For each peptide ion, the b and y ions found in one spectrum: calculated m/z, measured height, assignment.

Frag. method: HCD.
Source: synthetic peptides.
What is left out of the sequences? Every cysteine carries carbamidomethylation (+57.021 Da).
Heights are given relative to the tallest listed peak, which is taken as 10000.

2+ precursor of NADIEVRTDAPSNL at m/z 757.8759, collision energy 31
(186.087 | 7310) b2
(246.145 | 2693) y2
(301.114 | 4614) b3
(333.177 | 769) y3
(414.198 | 1154) b4
(430.230 | 7310) y4
(501.267 | 769) y5
(543.241 | 769) b5
(798.410 | 1154) b7
(873.442 | 2307) y8
(972.511 | 3076) y9
(1014.485 | 5386) b9
(1085.522 | 10000) b10
(1101.553 | 5386) y10
(1214.638 | 1923) y11
(1269.607 | 2307) b12
(1329.664 | 3076) y12

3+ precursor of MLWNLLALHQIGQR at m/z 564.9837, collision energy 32
(175.119 | 1700) y1
(245.132 | 2600) b2
(303.178 | 200) y2
(360.199 | 1600) y3
(369.704 | 1600) y6^2+
(426.246 | 1100) y7^2+
(431.211 | 300) b3
(461.764 | 2100) y8^2+
(473.283 | 1600) y4
(518.307 | 3301) y9^2+
(545.254 | 300) b4
(574.849 | 3101) y10^2+
(601.342 | 2800) y5
(631.870 | 5298) y11^2+
(658.338 | 300) b5
(724.910 | 10000) y12^2+
(738.401 | 4299) y6
(771.422 | 200) b6
(781.452 | 1801) y13^2+
(851.485 | 3000) y7
(922.522 | 5098) y8
(1035.606 | 3000) y9
(1148.690 | 800) y10
(1262.733 | 400) y11

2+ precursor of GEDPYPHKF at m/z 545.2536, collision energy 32
(166.086 | 900) y1
(187.071 | 7300) b2
(294.181 | 3000) y2
(302.098 | 3401) b3
(394.708 | 5801) y6^2+
(399.151 | 1100) b4
(431.240 | 2100) y3
(452.222 | 2000) y7^2+
(462.714 | 1500) b8^2+
(528.293 | 10000) y4
(691.356 | 1500) y5
(788.409 | 7900) y6
(796.326 | 500) b7
(903.436 | 2000) y7
(924.421 | 900) b8

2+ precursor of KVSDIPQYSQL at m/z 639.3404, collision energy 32
(132.102 | 1000) y1
(228.171 | 400) b2
(260.160 | 1801) y2
(315.203 | 600) b3
(320.687 | 300) b6^2+
(347.193 | 1200) y3
(384.716 | 700) b7^2+
(430.230 | 2100) b4
(466.248 | 500) b8^2+
(509.764 | 400) b9^2+
(510.256 | 1000) y4
(543.314 | 10000) b5
(638.314 | 300) y5
(640.366 | 800) b6
(735.367 | 5601) y6
(768.425 | 6499) b7
(848.451 | 200) y7
(931.488 | 2500) b8
(1018.520 | 1500) b9
(1146.579 | 800) b10

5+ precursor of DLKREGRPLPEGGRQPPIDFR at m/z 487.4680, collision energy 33
(175.119 | 600) y1
(229.118 | 100) b2
(322.187 | 5698) y2
(324.179 | 100) y5^2+
(355.877 | 300) b9^3+
(372.706 | 200) y6^2+
(388.228 | 300) b10^3+
(428.243 | 200) b7^2+
(431.242 | 200) b11^3+
(437.214 | 2800) y3
(521.290 | 1899) b14^3+
(533.312 | 1300) b9^2+
(543.296 | 200) y9^2+
(550.298 | 700) y4
(563.976 | 10000) b15^3+
(571.807 | 900) y10^2+
(596.327 | 300) b16^3+
(628.678 | 700) b17^3+
(636.328 | 500) y11^2+
(646.359 | 200) b11^2+
(647.351 | 600) y5
(666.373 | 300) b18^3+
(684.855 | 300) y12^2+
(744.404 | 200) y6
(781.432 | 200) b14^2+

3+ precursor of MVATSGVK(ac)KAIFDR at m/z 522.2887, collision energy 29
(175.119 | 400) y1
(231.116 | 1300) b2
(302.153 | 200) b3
(437.214 | 300) y3
(460.272 | 200) y7^2+
(509.806 | 100) y8^2+
(538.317 | 500) y9^2+
(550.298 | 300) y4
(581.833 | 1400) y10^2+
(621.336 | 600) y5
(632.356 | 2100) y11^2+
(667.875 | 10000) y12^2+
(717.409 | 2300) y13^2+
(749.430 | 500) y6
(919.536 | 600) y7
(1075.626 | 200) y9
(1162.658 | 100) y10

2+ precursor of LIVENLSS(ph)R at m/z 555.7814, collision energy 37
(175.119 | 2700) y1
(227.175 | 10000) b2
(326.244 | 600) b3
(342.117 | 200) y2
(429.149 | 500) y3
(542.233 | 500) y4
(656.276 | 1100) y5
(785.319 | 800) y6
(884.387 | 2300) y7
(997.471 | 300) y8

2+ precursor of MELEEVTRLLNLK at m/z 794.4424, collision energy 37
(147.113 | 2600) y1
(260.197 | 1801) y2
(261.090 | 10000) b2
(374.174 | 1899) b3
(374.240 | 1500) y3
(487.324 | 600) y4
(494.742 | 800) b8^2+
(503.217 | 600) b4
(543.338 | 300) y9^2+
(600.408 | 500) y5
(607.859 | 600) y10^2+
(632.260 | 500) b5
(664.401 | 1600) y11^2+
(728.922 | 500) y12^2+
(756.509 | 700) y6
(857.557 | 2800) y7
(956.625 | 2800) y8
(988.477 | 1300) b8
(1085.668 | 3701) y9
(1101.561 | 1000) b9
(1214.710 | 5000) y10
(1327.794 | 2500) y11
(1328.688 | 2400) b11
(1441.772 | 300) b12
(1456.837 | 500) y12

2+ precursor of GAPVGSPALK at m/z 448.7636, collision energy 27
(129.066 | 200) b2
(147.113 | 200) y1
(226.119 | 200) b3
(384.734 | 10000) y8^2+
(428.287 | 200) y4
(572.340 | 2200) y6
(671.409 | 800) y7
(768.461 | 400) y8

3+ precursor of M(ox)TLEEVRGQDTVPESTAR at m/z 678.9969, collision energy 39
(175.119 | 3201) y1
(246.156 | 400) y2
(249.090 | 2800) b2
(330.669 | 1400) y6^2+
(347.204 | 200) y3
(362.174 | 600) b3
(434.236 | 3701) y4
(563.278 | 1899) y5
(658.831 | 500) y12^2+
(660.331 | 10000) y6
(708.365 | 2300) y13^2+
(759.400 | 800) y7
(772.887 | 1500) y14^2+
(837.408 | 2700) y15^2+
(860.447 | 2400) y8
(875.429 | 200) b7
(893.950 | 2700) y16^2+
(944.474 | 800) y17^2+
(975.474 | 600) y9
(1103.533 | 200) y10
(1160.554 | 800) y11

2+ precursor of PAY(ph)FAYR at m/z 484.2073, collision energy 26
(169.097 | 2700) b2
(175.119 | 1400) y1
(338.182 | 900) y2
(409.219 | 900) y3
(412.127 | 1600) b3
(435.681 | 600) y6^2+
(556.288 | 1899) y4
(559.195 | 500) b4
(630.232 | 900) b5
(793.296 | 300) b6
(799.317 | 6699) y5
(870.355 | 10000) y6